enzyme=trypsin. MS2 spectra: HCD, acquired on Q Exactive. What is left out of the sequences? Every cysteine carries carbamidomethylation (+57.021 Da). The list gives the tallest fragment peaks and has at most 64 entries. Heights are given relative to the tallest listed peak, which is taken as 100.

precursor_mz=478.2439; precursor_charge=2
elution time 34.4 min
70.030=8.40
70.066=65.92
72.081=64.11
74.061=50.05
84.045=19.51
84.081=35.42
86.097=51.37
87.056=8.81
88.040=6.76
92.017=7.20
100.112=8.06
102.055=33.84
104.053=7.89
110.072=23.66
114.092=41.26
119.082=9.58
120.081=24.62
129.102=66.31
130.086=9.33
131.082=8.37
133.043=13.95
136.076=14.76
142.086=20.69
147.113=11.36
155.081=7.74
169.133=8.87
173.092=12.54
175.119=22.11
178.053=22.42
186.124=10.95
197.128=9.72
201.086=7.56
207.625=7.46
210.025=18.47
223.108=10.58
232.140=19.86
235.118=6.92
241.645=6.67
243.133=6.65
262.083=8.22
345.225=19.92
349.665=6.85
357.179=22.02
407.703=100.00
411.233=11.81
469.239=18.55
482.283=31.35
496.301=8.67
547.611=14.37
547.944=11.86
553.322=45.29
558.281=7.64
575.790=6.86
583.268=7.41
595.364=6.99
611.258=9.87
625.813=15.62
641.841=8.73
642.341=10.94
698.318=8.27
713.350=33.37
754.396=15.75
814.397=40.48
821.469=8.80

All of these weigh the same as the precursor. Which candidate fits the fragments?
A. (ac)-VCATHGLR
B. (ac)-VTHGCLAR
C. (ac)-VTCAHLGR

(C)
Matched b and y fragment ions: 8 for A, 7 for B and 13 for C.

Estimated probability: 99%
Assigned peaks:
m/z 72.081: imm. V
m/z 74.061: imm. T
m/z 86.097: imm. L/I
m/z 110.072: imm. H
m/z 114.092: a1+
m/z 133.043: imm. C(cam)
m/z 142.086: b1+
m/z 175.119: y1+
m/z 232.140: y2+
m/z 241.645: y4++
m/z 243.133: b2+
m/z 262.083: int. TC
m/z 345.225: y3+
m/z 357.179: y6++
m/z 407.703: y7++
m/z 469.239: precursor-H2O++
m/z 482.283: y4+
m/z 553.322: y5+
m/z 583.268: a5+
m/z 611.258: b5+
m/z 713.350: y6+
m/z 814.397: y7+